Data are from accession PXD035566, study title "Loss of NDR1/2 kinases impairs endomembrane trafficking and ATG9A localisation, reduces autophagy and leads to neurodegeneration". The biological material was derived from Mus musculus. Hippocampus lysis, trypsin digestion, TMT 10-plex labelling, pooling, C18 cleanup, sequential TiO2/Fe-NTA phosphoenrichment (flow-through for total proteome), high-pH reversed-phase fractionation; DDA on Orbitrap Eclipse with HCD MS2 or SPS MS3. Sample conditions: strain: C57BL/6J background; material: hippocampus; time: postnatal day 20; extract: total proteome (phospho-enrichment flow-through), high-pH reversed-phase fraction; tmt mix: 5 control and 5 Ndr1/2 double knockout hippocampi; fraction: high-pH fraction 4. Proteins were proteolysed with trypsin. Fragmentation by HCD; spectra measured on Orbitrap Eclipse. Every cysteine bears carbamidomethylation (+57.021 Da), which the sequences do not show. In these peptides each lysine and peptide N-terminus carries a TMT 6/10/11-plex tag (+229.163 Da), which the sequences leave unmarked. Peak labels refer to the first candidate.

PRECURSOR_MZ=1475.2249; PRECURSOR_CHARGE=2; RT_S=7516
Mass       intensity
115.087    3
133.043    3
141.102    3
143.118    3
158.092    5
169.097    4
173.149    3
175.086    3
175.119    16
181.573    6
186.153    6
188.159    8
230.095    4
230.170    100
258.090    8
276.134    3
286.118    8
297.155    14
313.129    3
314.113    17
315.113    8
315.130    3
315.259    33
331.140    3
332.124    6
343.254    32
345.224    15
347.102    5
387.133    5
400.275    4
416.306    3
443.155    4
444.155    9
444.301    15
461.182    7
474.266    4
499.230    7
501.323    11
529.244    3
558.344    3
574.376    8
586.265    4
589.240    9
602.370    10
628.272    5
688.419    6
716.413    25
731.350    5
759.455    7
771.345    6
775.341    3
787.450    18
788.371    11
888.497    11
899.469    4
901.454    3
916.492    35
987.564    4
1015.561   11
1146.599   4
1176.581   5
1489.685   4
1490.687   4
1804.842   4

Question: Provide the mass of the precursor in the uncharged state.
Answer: The value is 2948.435 Da, the product of (m/z − 1.00728) and 2.

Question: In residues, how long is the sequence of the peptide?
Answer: Peptide length = 24 residues.

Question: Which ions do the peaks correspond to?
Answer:
y(1) 175.119
y(3) 345.224
y(4) 474.266
y(6) 731.350
y(7) 788.371
y(8) 901.454
y(10) 1176.581
b(1) 343.254
b(2) 444.301
b(3) 501.323
b(4) 602.370
b(5) 716.413
b(6) 787.450
b(7) 916.492
b(8) 1015.561
y(1)-NH3 158.092
y(7)-NH3 771.345
b(7)-NH3 899.469
a(1) 315.259
a(2) 416.306
a(4) 574.376
a(5) 688.419
a(6) 759.455
a(7) 888.497
a(8) 987.564
internal PA-CO 141.102
internal PA 169.097
internal PC-CO 230.095
internal PC 258.090
internal FQ 276.134
internal PAQ 297.155
internal GPC 315.113
internal NAE 315.130
internal CEG 347.102
internal PCE 387.133
internal GPCE 444.155
Imm-C(cam) 133.043
cleaved tag 230.170

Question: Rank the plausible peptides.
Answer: {"ITGTNAEVM(+15.99)PAQWEFQIGPCEGIR": "good"}

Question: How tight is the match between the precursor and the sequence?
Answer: The error is -0.4 ppm, given a calculated m/z of 1475.2255.

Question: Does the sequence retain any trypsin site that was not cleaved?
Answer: It has none.

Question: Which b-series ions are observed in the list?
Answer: b1, b2, b3, b4, b5, b6, b7 and b8.